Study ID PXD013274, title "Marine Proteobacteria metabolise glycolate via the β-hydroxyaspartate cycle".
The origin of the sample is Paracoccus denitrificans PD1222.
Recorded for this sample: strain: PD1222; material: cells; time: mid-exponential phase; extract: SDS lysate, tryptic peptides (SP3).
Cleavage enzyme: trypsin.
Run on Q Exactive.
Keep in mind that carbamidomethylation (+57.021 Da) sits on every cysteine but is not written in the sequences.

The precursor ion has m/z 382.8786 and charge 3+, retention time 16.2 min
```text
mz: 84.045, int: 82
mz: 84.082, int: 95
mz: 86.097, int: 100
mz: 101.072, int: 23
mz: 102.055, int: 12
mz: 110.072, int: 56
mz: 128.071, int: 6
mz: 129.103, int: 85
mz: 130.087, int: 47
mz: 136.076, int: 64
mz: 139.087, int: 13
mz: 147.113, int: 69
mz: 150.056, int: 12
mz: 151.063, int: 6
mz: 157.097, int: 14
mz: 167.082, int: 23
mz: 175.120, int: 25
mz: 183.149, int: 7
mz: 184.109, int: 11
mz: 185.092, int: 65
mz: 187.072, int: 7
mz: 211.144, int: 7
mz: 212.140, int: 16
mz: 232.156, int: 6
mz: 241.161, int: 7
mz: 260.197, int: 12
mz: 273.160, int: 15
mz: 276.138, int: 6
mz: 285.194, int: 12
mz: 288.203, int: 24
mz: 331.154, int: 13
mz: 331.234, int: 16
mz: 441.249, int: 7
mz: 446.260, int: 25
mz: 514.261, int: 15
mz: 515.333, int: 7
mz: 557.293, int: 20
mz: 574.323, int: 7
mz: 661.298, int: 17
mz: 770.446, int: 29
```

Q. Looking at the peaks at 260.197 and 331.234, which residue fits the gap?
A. The match is alanine (A): gap 71.037, residue mass 71.037.

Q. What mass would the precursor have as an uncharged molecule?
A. The neutral mass is 1145.614 Da, from (m/z − 1.00728) × 3.

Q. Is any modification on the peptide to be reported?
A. Yes. Modification(s): oxidation on M2.

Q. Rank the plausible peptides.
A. TM[+15.9949]KPVQDALK
Confidence: 0.99

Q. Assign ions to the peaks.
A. 147.113 = y1 | 260.197 = y2 | 331.234 = y3 | 446.260 = y4 | 574.323 = y5 | 770.446 = y7 | 129.103 = y1-H2O | 130.087 = y1-NH3 | 557.293 = y5-NH3 | 185.092 = b2-CH4SO | 84.045 = Q-NH3 immonium | 84.082 = K-NH3 immonium | 86.097 = L/I immonium | 101.072 = Q immonium

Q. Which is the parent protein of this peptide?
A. Chaperone protein DnaK (dnaK, A1B4E9), residues 312 to 321.

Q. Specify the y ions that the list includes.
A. y1, y2, y3, y4, y5 and y7.

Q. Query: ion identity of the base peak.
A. That's L/I immonium at m/z 86.097, in other words the immonium ion of leucine or isoleucine.

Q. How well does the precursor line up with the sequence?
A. Computed m/z 382.8778, giving +2.2 ppm error.